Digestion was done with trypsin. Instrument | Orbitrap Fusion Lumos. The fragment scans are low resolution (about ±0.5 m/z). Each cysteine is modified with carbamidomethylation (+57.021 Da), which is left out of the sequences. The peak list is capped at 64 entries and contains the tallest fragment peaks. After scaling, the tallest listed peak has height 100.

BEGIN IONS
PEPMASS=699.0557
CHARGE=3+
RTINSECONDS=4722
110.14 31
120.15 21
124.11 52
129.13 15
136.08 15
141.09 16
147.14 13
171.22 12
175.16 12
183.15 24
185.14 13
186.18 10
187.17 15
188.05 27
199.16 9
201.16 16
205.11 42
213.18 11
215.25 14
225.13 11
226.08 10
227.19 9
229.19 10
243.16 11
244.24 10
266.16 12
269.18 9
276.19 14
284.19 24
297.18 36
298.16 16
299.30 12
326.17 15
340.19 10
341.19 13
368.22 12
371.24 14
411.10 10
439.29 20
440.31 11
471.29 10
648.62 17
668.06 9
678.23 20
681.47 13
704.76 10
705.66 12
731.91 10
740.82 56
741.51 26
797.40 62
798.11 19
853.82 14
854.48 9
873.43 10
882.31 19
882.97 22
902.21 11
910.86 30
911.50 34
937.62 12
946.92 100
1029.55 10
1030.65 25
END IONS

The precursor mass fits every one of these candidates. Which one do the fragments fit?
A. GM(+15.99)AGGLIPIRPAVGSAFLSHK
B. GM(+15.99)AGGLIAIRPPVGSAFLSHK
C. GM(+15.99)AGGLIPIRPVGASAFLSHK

B, i.e. GM(+15.99)AGGLIAIRPPVGSAFLSHK. Match counts for b and y ions: 11 for A, 13 for B and 11 for C.

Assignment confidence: 0.99
Peak labels:
y15^2+ or b17-18^2+	797.40
y14^2+	740.82
b2	205.11
H immonium	110.14
y18^2+	910.86
y2	284.19
F immonium	120.15
y17^2+	882.31
y12^2+	648.62
y1-18	129.13
y3	371.24
b3	276.19
y1	147.14
y2-18	266.16
y13^2+	704.76